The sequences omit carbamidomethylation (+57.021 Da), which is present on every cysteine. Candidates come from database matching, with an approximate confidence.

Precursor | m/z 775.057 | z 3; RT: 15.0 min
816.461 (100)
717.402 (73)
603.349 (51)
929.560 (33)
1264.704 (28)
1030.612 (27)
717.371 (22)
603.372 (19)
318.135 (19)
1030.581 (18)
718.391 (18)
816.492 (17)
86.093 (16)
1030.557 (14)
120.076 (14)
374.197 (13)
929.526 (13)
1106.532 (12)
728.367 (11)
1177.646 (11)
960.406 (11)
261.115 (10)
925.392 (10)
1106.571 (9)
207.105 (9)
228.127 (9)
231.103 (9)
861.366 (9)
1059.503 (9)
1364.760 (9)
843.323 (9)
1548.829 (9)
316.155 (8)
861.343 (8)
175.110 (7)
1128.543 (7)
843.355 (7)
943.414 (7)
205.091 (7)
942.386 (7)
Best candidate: LNSTEDNSVVSFTLVNPFALR
Certainty: probable, 90%
Modified residues: none
Taxon: Helicobacter pylori
Marked peaks: y5+ at 603.372, y6+ at 717.402, y7+ at 816.461, b8-H2O+ at 843.355, b8+ at 861.366, y8+ at 929.560, b9-NH3+ at 943.414, y9+ at 1030.612, b10+ at 1059.503, b11-H2O+ at 1128.543, y11+ at 1264.704

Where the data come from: The sample: organism: Helicobacter pylori. Cleavage enzyme: trypsin.